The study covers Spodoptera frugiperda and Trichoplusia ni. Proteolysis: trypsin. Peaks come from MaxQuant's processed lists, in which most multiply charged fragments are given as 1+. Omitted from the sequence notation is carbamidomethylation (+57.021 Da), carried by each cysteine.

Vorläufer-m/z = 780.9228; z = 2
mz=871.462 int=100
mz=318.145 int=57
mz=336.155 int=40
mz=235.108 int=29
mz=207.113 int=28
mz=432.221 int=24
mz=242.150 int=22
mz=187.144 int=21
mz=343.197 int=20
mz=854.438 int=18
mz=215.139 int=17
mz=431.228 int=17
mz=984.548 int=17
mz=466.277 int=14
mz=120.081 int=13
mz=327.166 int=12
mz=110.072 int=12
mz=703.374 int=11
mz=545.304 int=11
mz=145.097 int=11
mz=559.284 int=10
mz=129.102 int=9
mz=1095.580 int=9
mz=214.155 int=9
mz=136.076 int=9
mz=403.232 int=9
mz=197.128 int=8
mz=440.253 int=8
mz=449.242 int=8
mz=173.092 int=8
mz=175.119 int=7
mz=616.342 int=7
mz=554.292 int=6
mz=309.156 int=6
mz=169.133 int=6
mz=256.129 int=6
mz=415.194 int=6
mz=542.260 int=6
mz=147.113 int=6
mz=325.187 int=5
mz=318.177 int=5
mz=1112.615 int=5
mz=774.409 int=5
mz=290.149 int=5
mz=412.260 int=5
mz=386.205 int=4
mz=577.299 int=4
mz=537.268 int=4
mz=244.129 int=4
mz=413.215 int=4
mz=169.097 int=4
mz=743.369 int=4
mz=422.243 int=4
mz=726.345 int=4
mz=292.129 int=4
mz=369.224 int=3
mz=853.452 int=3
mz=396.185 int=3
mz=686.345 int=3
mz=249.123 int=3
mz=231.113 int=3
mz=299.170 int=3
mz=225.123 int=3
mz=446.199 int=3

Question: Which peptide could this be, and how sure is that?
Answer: SFTIQIPASALNGNK
Confidence: 0.99
Not ruled out: none

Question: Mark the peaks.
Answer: y9 = 871.462; b3-H2O = 318.145; b3 = 336.155; b2 = 235.108; a2 = 207.113; y4 = 432.221; internal IQ = 242.150; internal TI-CO = 187.144; internal TIQ = 343.197; y9-NH3 = 854.438; internal TI = 215.139; b4-H2O = 431.228; y10 = 984.548; imm F = 120.081; internal PASA = 327.166; y7 = 703.374; y5 = 545.304; b5-H2O = 559.284; y1-H2O = 129.102; y11-NH3 = 1095.580; internal IQ-CO = 214.155; internal TI-H2O = 197.128; internal PASAL = 440.253; b4 = 449.242; y6 = 616.342; internal PASALN = 554.292; internal PAS = 256.129; y4-NH3 = 415.194; y1 = 147.113; internal TIQ-H2O = 325.187; y3 = 318.177; y11 = 1112.615; y8 = 774.409; internal SALN = 386.205; b5 = 577.299; y2-NH3 = 244.129; internal PA = 169.097; y9-H2O = 853.452; y7-NH3 = 686.345; internal FT = 249.123; internal FT-H2O = 231.113; internal ALN = 299.170

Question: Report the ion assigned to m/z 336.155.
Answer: The signal at m/z 336.155 corresponds to b3, namely the first 3 residues (SFT), charge 1+.

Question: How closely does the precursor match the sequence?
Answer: The mass error is +0.2 ppm, as the calculated m/z is 780.9227.

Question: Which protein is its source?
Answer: SFRICE_000254 (LOC118273839, A0A2H1W733, Spodoptera frugiperda), residues 143 to 157 (not unique: other genes encoding it, 1).